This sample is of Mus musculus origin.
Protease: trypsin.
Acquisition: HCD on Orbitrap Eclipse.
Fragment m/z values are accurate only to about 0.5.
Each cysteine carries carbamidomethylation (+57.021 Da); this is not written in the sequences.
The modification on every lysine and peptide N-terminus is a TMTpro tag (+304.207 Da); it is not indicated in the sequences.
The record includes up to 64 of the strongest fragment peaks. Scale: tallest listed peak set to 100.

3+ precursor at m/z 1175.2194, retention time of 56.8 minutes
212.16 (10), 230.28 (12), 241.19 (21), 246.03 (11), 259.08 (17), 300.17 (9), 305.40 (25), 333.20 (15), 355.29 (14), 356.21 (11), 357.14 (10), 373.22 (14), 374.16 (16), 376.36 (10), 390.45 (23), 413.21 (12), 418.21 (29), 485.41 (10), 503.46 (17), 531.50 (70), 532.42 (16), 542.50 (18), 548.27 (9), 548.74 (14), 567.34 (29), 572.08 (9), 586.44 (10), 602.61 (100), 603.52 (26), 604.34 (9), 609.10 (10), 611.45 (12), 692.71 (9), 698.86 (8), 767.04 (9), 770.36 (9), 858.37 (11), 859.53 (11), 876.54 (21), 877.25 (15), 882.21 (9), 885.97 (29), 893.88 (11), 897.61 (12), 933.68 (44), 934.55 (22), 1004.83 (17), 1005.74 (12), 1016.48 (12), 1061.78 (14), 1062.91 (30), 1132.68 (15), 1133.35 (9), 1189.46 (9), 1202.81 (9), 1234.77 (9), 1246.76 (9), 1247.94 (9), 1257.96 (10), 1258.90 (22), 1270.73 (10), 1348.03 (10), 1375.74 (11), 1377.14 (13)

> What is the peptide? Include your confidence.
ILAPGEEENLEFEEDEEGGAGAGPPDSFSAR
Chance of being right: 0.99
Close rivals: nothing close

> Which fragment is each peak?
602.61: b3, 531.50: b2, 933.68: y9, 567.34: y5, 603.52: b3 isotope, 390.45: a1 or y7++, 934.55: y9 isotope, 876.54: y8, 532.42: b2 isotope, 333.20: y3, 1132.68: y12, 1061.78: y11, 859.53: y8-NH3, 1375.74: y15, 1257.96: b9, 1246.76: y14, 1247.94: y14 isotope